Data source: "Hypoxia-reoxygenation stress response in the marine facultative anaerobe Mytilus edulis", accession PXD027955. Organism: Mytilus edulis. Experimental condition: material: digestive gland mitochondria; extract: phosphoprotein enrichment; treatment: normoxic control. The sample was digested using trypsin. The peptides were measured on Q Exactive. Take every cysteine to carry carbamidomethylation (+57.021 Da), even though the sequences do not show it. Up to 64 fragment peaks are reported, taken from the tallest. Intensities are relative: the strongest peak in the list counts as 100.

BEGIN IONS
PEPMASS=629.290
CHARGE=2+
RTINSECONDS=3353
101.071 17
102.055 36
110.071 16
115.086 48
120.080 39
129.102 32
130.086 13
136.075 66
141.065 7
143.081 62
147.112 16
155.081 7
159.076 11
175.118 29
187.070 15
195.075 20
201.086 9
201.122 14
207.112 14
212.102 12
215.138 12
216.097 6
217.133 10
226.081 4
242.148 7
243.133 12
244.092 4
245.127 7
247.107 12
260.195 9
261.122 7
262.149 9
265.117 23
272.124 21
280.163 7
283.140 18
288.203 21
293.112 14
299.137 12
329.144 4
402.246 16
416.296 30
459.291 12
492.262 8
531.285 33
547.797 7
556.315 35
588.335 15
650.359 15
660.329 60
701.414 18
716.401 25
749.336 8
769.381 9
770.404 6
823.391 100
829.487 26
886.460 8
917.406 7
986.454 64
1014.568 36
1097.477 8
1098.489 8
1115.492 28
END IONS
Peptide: AAEYYEENLR (very high, 99%)
PTMs: none | Molecular formula: C55H80N14O20 | Calculated monoisotopic mass: 1256.5673 Da | Explained intensity: 51% | Protein: GPSM2 (MEDL_8207, A0A8S3QCM1) | Stretches of unproven order: none
Fragment assignments: 175.118 (y1) | 288.203 (y2) | 402.246 (y3) | 531.285 (y4) | 660.329 (y5) | 823.391 (y6) | 986.454 (y7) | 1115.492 (y8) | 143.081 (b2) | 272.124 (b3) | 1097.477 (y8-H2O) | 115.086 (a2) | 201.086 (int(AE)) | 216.097 (int(EN-CO)) | 226.081 (int(EN-H2O)) | 244.092 (int(EN)) | 265.117 (int(EY-CO)) | 293.112 (int(EY)) | 102.055 (immonium E) | 136.075 (immonium Y) | 1098.489 (y8-H2O 13C)
Likely interfering peptide: FPGQLNADLRK [z=2] - 147.112 (y1) | 245.127 (b2) | 416.296 (y3) | 716.401 (y6) | 829.487 (y7) | 1014.568 (y9)